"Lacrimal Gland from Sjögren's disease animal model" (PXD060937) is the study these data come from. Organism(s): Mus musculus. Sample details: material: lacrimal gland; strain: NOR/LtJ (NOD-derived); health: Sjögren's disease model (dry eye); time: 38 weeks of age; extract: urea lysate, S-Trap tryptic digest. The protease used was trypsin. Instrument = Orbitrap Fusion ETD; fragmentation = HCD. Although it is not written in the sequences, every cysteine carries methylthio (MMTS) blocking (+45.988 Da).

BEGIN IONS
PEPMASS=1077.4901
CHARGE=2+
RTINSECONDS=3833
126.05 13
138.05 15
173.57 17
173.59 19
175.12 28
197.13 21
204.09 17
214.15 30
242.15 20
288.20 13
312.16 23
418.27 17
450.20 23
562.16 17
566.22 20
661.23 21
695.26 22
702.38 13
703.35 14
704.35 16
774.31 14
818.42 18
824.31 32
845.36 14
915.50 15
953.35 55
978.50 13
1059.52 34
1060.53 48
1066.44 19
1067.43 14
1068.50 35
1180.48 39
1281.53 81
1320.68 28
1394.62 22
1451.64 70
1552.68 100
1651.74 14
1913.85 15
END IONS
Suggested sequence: QLSSSVTGLTNIEEENCQR (confidence 0.99)
Modifications: only the fixed ones
Formula: C85H144N26O35S2
Share of listed intensity explained: 58%
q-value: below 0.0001
Precursor neutral mass: 2152.966 Da
Peak annotations: [(175.12, "y1"), (214.15, "a2"), (242.15, "b2"), (312.16, "b3-NH3"), (566.22, "y4"), (695.26, "y5"), (824.31, "y6"), (953.35, "y7"), (1066.44, "y8"), (1068.50, "parent-H2O²⁺"), (1180.48, "y9"), (1281.53, "y10"), (1394.62, "y11"), (1451.64, "y12"), (1552.68, "y13"), (1651.74, "y14")]